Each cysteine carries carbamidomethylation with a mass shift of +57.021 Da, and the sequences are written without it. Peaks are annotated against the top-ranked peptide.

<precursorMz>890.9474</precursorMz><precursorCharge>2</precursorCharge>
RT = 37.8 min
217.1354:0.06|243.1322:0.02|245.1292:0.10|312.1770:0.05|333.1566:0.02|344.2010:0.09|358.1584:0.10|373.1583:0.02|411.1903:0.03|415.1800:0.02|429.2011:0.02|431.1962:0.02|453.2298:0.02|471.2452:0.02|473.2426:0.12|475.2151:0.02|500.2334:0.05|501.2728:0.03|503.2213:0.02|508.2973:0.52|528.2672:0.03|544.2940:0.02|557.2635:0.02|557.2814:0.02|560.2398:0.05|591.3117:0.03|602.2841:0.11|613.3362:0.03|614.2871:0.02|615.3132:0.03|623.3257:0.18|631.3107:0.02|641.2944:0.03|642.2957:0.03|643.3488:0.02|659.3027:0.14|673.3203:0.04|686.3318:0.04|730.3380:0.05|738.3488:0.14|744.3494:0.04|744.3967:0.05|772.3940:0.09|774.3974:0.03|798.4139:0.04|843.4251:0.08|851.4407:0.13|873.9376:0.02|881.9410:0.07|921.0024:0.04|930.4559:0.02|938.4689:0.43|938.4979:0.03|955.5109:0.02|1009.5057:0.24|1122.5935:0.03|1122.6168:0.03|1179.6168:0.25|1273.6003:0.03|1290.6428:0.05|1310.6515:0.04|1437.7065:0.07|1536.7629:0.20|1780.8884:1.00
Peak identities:
312.1770,y2 +HR
508.2973,y4 +PV
623.3257,y5 +D
738.3488,y6 +D
851.4407,y7 +L
938.4689,y8 +S
1009.5057,y9 +A
1122.5935,y10 +L
1179.6168,y11 +G
1437.7065,y13 +EE
1536.7629,y14 +V
245.1292,b2 +ML
344.2010,b3 +V
473.2426,b4 +E
602.2841,b5 +E
659.3027,b6 +G
772.3940,b7 +L
843.4251,b8 +A
930.4559,b9 +S
1273.6003,b12 +LDD
1290.6428,y12-H2O
641.2944,b6-H2O
217.1354,a2
631.3107,a6
744.3967,a7
881.9410,parent-H2O(2+)
1780.8884,parent
358.1584,VEE internal
415.1800,VEEG internal
429.2011,EEGL internal
471.2452,LVEE internal
Sequence: MLVEEGLASLDDPVHR 0.99
Mods: none
Matched intensity: 82%
Observed mass: 1779.880 Da
Cleavage: one end was not made by the enzyme

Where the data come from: Source species: Caulobacter vibrioides NA1000. The sample: strain: NA1000; material: whole cells. Proteins were cut into peptides with trypsin. The mass spectrometer used for acquisition was timsTOF Pro.